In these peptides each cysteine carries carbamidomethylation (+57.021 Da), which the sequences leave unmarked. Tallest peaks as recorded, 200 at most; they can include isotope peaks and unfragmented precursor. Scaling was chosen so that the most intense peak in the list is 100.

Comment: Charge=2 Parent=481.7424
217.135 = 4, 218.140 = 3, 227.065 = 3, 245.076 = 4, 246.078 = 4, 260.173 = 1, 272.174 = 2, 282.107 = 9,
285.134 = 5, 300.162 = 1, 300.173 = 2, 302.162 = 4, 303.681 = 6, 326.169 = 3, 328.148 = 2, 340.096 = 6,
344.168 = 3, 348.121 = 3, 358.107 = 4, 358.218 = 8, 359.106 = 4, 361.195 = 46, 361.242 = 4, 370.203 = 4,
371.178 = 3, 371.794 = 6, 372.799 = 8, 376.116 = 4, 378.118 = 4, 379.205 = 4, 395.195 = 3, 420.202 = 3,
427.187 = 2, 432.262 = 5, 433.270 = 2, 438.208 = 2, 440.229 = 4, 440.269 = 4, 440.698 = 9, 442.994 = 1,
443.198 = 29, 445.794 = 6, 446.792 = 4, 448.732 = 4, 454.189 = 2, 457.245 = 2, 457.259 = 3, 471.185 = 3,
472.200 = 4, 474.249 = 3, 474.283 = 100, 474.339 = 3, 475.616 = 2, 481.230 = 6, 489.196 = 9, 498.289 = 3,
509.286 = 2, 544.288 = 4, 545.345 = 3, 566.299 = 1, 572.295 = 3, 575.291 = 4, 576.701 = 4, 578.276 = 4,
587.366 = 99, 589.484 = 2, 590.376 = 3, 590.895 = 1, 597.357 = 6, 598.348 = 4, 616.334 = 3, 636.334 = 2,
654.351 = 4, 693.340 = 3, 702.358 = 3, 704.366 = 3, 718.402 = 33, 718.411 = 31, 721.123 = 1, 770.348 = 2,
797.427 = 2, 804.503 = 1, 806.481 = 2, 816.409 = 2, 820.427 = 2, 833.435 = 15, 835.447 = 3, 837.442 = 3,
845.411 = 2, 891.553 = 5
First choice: EDMLLWR (98%)
PTMs: none; Error: +1.2 ppm; Intensity explained: 54%; Protein: Pyruvate dehydrogenase E1 component subunit alpha (pdhA, A0A1M5GET3)
Fragment matches:
227.07  b2-H2O
245.08  b2
272.17  internal-LW-CO
300.17  internal-LW
344.17  y2-NH3
348.12  a3
358.11  b3-H2O
358.22  internal-MLL
361.20  y2
376.12  b3
457.26  y3-NH3
471.19  b4-H2O
474.28  y3
489.20  b4
587.37  y4
718.41  y5
770.35  b6-H2O
816.41  y6-NH3
833.44  y6

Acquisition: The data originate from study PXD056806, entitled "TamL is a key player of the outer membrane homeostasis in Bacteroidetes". This one is from Flavobacterium johnsoniae. The sample: medium: CYE medium. Proteins were subjected to digestion with trypsin. Acquired on timsTOF Pro.